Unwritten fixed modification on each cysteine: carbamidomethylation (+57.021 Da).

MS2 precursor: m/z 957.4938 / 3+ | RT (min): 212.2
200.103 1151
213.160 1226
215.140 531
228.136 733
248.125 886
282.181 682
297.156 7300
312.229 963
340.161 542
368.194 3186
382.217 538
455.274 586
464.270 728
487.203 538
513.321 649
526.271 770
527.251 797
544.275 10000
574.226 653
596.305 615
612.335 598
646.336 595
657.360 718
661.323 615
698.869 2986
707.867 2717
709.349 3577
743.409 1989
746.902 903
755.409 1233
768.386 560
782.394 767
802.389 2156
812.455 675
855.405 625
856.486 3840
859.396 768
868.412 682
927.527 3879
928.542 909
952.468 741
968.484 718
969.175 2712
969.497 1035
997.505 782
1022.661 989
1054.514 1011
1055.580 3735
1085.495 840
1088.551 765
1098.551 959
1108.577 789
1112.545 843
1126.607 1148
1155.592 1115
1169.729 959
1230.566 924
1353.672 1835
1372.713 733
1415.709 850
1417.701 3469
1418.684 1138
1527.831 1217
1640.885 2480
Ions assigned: 248.125 = y3 +ASA; 544.275 = y6 +PAQ; 657.360 = y7 +L; 1230.566 = y12; 513.321 = b5; 743.409 = b7 +TE; 856.486 = b8 +L; 927.527 = b9 +A; 464.270 = b9^2; 1055.580 = b10 +Q; 1126.607 = b11 +A; 707.867 = b14^2 +SNS; 1527.831 = b15 +L; 1640.885 = b16 +I; 526.271 = y6-H2O; 527.251 = y6-NH3; 382.217 = b4-H2O; 698.869 = b14-H2O^2; 755.409 = b15-H2O^2; 1098.551 = b21-H2O^2; 1155.592 = b22-NH3^2; 200.103 = int. AQ; 215.140 = int. IT; 282.181 = int. LPA; 297.156 = int. PAQ; 368.194 = int. PAQA
Peptide matches: {"GRVSITELAQASNSLISWGQDLPAQASA": 0.90}
Formula: C123H200N36O43
Error: +0.9 ppm
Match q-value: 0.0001
From protein: DDRGK domain-containing protein 1 (Ddrgk1, Q80WW9)
Location: 288-315
Taxon: Mus musculus
Order taken from the database: G1-I5, T6-E7, S12-S14, S17-D21, P23-Q25, A26-A28

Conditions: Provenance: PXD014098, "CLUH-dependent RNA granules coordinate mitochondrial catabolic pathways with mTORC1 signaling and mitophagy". Source species: Mus musculus. Peptides were produced with trypsin as the protease. Which instrument and fragmentation? Q Exactive and HCD.